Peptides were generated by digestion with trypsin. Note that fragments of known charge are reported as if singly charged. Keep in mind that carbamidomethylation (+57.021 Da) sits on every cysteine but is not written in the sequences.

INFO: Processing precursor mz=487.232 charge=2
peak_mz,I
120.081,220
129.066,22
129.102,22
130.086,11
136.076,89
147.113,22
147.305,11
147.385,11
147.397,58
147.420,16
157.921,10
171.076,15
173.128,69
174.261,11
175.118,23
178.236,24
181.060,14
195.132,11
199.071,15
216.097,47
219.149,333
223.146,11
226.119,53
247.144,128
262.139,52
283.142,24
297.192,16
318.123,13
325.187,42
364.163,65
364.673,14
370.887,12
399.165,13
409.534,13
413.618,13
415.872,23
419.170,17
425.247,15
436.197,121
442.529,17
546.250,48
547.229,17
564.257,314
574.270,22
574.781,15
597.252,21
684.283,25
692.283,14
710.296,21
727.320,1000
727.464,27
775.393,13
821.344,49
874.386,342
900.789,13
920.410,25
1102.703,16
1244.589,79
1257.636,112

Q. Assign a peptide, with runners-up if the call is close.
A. VFYQTCR
Probability: 99%
Could also be: none in contention

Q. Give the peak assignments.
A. imm. F at 120.081 | imm. Y at 136.076 | y1 at 175.118 | a2 at 219.149 | b2 at 247.144 | y2-NH3 at 318.123 | y5^2+ at 364.163 | y3-NH3 at 419.170 | y3 at 436.197 | y4-H2O at 546.250 | y4-NH3 at 547.229 | y4 at 564.257 | y5-NH3 at 710.296 | y5 at 727.320 | y6 at 874.386

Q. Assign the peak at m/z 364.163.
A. Ion y5^2+ is the peak at m/z 364.163: the last 5 residues (YQTCR), charge 2+.

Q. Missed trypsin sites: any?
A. Zero.